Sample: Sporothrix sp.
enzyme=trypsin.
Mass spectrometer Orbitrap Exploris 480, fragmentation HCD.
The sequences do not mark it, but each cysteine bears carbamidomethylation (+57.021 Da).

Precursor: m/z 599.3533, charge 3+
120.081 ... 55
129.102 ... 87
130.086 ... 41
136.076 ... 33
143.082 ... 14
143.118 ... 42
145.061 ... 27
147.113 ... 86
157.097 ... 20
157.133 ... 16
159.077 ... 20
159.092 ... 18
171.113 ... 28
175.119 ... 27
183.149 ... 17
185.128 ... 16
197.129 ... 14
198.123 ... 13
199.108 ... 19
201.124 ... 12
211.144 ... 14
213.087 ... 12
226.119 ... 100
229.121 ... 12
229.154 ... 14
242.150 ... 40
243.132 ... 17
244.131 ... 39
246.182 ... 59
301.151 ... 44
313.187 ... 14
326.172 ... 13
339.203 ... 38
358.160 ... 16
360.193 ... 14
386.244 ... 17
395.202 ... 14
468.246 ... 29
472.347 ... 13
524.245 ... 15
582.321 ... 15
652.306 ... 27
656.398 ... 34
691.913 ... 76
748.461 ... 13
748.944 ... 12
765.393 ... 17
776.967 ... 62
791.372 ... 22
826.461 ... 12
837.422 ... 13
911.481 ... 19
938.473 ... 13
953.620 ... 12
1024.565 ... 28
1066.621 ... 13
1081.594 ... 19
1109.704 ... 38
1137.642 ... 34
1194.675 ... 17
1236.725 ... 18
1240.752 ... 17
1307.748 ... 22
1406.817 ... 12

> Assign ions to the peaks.
* 226.119 = b3-H2O
* 129.102 = y1-H2O
* 147.113 = y1
* 691.913 = y13 2+
* 776.967 = y15 2+
* 246.182 = y2
* 301.151 = b4
* 130.086 = y1-NH3
* 242.150 = internal-GIA
* 244.131 = b3
* 1109.704 = y10
* 656.398 = y12 2+
* 145.061 = b2
* 1240.752 = y11
* 313.187 = internal-GIAA
* 229.154 = y2-NH3
* 748.461 = y14 2+
* 472.347 = y4
* 326.172 = internal-PDL
* 953.620 = y8

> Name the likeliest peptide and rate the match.
SGVGIAAMGVLRPDLIVK (prob. 99%)